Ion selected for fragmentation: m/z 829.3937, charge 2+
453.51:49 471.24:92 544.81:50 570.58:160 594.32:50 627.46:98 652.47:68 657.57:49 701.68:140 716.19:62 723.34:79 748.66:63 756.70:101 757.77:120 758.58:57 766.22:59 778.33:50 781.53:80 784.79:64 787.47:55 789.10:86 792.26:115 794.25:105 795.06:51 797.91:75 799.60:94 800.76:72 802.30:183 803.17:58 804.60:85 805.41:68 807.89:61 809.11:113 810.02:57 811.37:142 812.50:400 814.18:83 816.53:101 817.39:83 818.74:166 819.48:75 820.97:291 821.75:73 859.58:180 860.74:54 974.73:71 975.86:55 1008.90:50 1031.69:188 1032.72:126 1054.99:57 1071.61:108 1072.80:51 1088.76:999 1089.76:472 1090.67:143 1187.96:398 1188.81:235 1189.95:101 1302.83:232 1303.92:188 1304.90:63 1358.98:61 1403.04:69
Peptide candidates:
1. GAQVDVGGDTTNSTAHK: 0.99
Mods: none | Theoretical neutral mass: 1656.7703 Da | Error: +1.5 ppm | Matched intensity: 51% | Cleavages seen: 8 of 16 | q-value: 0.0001 | Measured neutral mass: 1656.773 Da | Residues whose order the peaks leave open: G1-Q3, N12-K17
Peaks accounted for: 453.51 b5-H2O, 471.24 b5, 570.58 b6, 627.46 b7, 657.57 y6, 701.68 y14^2, 756.70 b16^2 or y15-H2O^2, 781.53 b9-H2O, 792.26 y16-H2O^2, 799.60 b9, 859.58 y8, 860.74 y8 M+1, 974.73 y9, 975.86 y9 M+1, 1031.69 y10, 1032.72 y10 M+1, 1071.61 y11-NH3, 1072.80 y11-NH3 M+1, 1088.76 y11, 1089.76 y11 M+1, 1187.96 y12, 1188.81 y12 M+1, 1302.83 y13

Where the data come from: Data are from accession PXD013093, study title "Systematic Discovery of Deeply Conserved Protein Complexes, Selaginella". The sample originates from Selaginella moellendorffii. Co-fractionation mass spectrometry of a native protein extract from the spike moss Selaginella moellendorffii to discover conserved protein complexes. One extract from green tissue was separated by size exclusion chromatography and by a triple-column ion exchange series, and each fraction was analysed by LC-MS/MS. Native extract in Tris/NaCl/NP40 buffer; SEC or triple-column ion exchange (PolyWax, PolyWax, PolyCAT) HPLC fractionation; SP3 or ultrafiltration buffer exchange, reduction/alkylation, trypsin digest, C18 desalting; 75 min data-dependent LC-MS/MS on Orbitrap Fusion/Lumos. Proteolytic enzyme: trypsin. The measurements were made on Orbitrap Fusion Lumos. Fragment tolerance: 0.5 m/z.